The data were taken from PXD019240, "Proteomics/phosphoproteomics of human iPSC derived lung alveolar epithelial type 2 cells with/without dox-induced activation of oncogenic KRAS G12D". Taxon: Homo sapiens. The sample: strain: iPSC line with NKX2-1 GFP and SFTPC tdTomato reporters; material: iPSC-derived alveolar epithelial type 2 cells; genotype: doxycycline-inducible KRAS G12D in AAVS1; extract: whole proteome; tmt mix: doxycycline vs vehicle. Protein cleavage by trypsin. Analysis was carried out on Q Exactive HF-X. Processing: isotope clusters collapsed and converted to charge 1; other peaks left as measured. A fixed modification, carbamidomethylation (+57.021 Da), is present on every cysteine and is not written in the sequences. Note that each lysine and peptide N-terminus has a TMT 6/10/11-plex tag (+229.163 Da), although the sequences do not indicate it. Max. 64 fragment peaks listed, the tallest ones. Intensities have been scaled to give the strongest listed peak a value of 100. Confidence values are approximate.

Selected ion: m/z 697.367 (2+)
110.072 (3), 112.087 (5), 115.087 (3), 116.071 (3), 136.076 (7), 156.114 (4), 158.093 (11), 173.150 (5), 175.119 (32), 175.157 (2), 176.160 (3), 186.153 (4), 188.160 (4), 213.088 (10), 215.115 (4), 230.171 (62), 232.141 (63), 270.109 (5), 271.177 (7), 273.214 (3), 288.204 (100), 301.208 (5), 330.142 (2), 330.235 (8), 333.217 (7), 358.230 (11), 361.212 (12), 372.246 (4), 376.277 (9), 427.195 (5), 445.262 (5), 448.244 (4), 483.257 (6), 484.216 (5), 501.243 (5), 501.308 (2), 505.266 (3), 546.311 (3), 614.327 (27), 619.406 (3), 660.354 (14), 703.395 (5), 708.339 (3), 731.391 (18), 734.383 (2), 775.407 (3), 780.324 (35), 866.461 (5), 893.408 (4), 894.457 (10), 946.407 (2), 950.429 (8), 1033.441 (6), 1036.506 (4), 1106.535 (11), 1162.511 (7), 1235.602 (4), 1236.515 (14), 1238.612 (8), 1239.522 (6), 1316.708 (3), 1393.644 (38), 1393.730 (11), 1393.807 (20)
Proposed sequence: QSTNAYPDLR [high]
Formula: C57[13C]4H97N16[15N]O20
Backbone bonds with an ion: 8 of 9
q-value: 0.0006
Neutral mass: 1392.719 Da
Residues whose order the peaks leave open: P7-D8
Fragment annotation:
* 112.087 = R-NH3 immonium
* 136.076 = Y immonium
* 158.093 = y1-NH3
* 175.119 = y1
* 230.171 = whole tag
* 271.177 = y2-NH3
* 288.204 = y2
* 330.235 = a1
* 358.230 = b1
* 445.262 = b2
* 483.257 = y4-NH3
* 546.311 = b3
* 660.354 = b4
* 703.395 = a5
* 731.391 = b5
* 734.383 = y6
* 866.461 = a6
* 894.457 = b6
* 1036.506 = y9
* 1106.535 = b8
* 1393.730 = precursor